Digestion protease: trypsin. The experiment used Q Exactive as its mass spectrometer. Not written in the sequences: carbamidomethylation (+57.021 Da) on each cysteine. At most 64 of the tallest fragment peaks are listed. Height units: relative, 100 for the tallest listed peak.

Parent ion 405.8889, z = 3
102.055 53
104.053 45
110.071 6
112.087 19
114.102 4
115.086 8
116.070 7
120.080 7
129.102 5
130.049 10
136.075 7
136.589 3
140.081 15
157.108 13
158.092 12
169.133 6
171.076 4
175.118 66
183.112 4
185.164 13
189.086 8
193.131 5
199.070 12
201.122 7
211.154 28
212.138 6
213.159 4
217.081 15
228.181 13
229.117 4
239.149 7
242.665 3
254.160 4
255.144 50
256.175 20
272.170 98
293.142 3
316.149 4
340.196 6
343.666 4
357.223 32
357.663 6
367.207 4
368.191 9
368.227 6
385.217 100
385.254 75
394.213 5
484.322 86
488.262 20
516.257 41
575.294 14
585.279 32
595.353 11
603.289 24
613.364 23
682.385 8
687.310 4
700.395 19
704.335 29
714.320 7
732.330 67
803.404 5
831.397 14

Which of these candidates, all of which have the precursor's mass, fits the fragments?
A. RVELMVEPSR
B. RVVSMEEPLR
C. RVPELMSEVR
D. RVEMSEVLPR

Answer: D, RVEMSEVLPR. Matched b and y ion counts: 3 for A, 5 for B, 3 for C and 15 for D.

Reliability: near certain
Ions assigned: 175.118 (y1 +R); 272.170 (y2 +P); 136.589 (y2²⁺); 385.254 (y3 +L); 193.131 (y3²⁺); 484.322 (y4 +V); 242.665 (y4²⁺); 613.364 (y5 +E); 700.395 (y6 +S); 256.175 (b2 +RV); 385.217 (b3 +E); 516.257 (b4 +M); 603.289 (b5 +S); 732.330 (b6 +E); 831.397 (b7 +V); 157.108 (y1-H2O); 158.092 (y1-NH3); 254.160 (y2-H2O); 255.144 (y2-NH3); 368.227 (y3-NH3); 595.353 (y5-H2O); 682.385 (y6-H2O); 239.149 (b2-NH3); 120.080 (b2-NH3²⁺); 367.207 (b3-H2O); 368.191 (b3-NH3); 585.279 (b5-H2O); 293.142 (b5-H2O²⁺); 714.320 (b6-H2O); 357.663 (b6-H2O²⁺); 228.181 (a2); 357.223 (a3); 488.262 (a4); 575.294 (a5); 704.335 (a6); 803.404 (a7); 185.164 (VL-CO internal); 189.086 (SE-CO internal); 199.070 (SE-H2O internal); 201.122 (VE-CO internal); 213.159 (VL internal); 217.081 (SE internal); 229.117 (VE internal); 316.149 (SEV internal); 102.055 (immonium E); 104.053 (immonium M); 112.087 (immonium R-NH3)